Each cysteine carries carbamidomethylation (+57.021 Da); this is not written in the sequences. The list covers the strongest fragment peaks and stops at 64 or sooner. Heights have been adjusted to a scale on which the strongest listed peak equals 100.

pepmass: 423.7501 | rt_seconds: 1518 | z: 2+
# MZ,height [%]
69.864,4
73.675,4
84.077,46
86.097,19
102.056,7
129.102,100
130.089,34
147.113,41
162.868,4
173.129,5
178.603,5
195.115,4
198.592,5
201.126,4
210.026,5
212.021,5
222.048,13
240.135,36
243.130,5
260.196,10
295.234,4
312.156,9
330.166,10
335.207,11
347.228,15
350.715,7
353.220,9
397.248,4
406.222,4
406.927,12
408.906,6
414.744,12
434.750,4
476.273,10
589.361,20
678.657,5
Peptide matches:
  EKLESIK [90%]
Molecular formula: C37H67N9O13
Precursor neutral mass: 845.486 Da
Annotation: y1-H2O = 129.102 | y1 = 147.113 | b2-H2O = 240.135 | y1-NH3 = 130.089 | y5 = 589.361 | Imm-L/I = 86.097 | y3 = 347.228 | precursor-H2O²⁺ = 414.744 | internal-LES = 330.166 | y4 = 476.273 | y2 = 260.196 | b3-H2O = 353.220 | internal-LES-H2O = 312.156 | y6-NH3²⁺ = 350.715 | a1 = 102.056 | internal-SI-CO = 173.129 | internal-SI = 201.126

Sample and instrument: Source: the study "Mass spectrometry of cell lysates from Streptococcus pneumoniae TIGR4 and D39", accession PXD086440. The study's record names Streptococcus pneumoniae TIGR4 and Streptococcus pneumoniae D39. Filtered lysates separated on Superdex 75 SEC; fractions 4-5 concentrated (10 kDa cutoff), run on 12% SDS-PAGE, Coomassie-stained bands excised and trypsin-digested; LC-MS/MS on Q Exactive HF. enzyme=trypsin. For these measurements the instrument was Q Exactive HF.